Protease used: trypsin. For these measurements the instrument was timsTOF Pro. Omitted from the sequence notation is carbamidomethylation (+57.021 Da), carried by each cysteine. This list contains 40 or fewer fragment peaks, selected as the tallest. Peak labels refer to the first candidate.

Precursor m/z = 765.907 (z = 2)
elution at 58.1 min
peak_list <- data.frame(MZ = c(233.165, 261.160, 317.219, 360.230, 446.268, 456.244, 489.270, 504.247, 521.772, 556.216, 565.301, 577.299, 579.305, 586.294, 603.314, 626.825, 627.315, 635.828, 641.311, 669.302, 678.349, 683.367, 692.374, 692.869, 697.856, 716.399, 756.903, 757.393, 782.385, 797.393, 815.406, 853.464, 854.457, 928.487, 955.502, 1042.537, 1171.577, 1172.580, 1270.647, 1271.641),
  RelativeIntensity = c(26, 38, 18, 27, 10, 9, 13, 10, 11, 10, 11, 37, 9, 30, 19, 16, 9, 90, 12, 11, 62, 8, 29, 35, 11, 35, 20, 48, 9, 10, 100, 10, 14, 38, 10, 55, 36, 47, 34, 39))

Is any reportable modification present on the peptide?
No, there is none to report.

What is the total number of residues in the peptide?
The peptide has 13 residues.

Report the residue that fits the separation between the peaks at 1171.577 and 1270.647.
It works out to 99.070, which fits valine (V) (residue mass 99.068).

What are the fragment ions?
m/z 317.219: y3
m/z 577.299: y5
m/z 678.349: y6
m/z 815.406: y7
m/z 928.487: y8
m/z 1042.537: y9
m/z 521.772: y9++
m/z 1171.577: y10
m/z 586.294: y10++
m/z 1270.647: y11
m/z 635.828: y11++
m/z 692.374: y12++
m/z 261.160: b2
m/z 360.230: b3
m/z 489.270: b4
m/z 603.314: b5
m/z 716.399: b6
m/z 853.464: b7
m/z 797.393: y7-H2O
m/z 626.825: y11-H2O++
m/z 683.367: y12-H2O++
m/z 233.165: a2
m/z 756.903: precursor-H2O++
m/z 757.393: precursor-NH3++
m/z 456.244: internal LVEN
m/z 692.869: y12++ isotope
m/z 1172.580: y10 isotope
m/z 1271.641: y11 isotope

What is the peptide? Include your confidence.
FLVENLHTMEGLK, 99%